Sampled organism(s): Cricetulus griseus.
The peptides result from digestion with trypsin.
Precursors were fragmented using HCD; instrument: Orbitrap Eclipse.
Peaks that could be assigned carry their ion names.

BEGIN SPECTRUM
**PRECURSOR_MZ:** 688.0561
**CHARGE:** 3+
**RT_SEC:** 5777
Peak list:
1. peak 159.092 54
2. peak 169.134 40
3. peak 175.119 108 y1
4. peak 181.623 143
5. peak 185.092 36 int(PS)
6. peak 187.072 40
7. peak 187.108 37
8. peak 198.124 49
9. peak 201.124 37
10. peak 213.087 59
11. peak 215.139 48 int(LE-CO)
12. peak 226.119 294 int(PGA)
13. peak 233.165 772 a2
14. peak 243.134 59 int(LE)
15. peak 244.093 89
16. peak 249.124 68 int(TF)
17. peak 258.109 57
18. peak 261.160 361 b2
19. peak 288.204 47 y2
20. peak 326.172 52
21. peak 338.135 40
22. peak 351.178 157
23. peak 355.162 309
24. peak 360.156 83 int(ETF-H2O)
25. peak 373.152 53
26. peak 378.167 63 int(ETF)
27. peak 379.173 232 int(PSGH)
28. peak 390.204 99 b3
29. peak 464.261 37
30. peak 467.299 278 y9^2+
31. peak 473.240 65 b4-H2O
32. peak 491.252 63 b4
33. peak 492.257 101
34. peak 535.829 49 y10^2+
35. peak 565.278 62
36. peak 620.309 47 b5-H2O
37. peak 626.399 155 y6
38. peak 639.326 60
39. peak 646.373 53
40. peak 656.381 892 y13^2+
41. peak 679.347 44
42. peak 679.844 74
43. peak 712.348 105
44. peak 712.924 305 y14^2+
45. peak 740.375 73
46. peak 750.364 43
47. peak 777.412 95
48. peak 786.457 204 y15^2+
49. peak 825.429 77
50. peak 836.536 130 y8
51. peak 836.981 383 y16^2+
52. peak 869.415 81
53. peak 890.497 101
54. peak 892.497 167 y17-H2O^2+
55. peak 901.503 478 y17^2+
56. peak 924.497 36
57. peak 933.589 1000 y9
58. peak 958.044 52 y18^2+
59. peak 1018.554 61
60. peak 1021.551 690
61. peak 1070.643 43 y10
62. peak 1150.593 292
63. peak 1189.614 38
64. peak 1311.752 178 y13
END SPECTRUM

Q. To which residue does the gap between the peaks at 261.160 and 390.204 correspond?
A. That is a gap of 129.044, so it matches glutamate (E) (residue mass 129.043).

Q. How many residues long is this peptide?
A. Length: 19 residues.

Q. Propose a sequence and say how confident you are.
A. FLETFLPSGHPPLPGALLR (confidence 99%)
Another precursor seems to contribute: GEGLQLMNLMLR/2 at m/z 687.87, with b2 187.072, b3 244.093, y5 646.373, y6 777.412, y7 890.497, y8 1018.554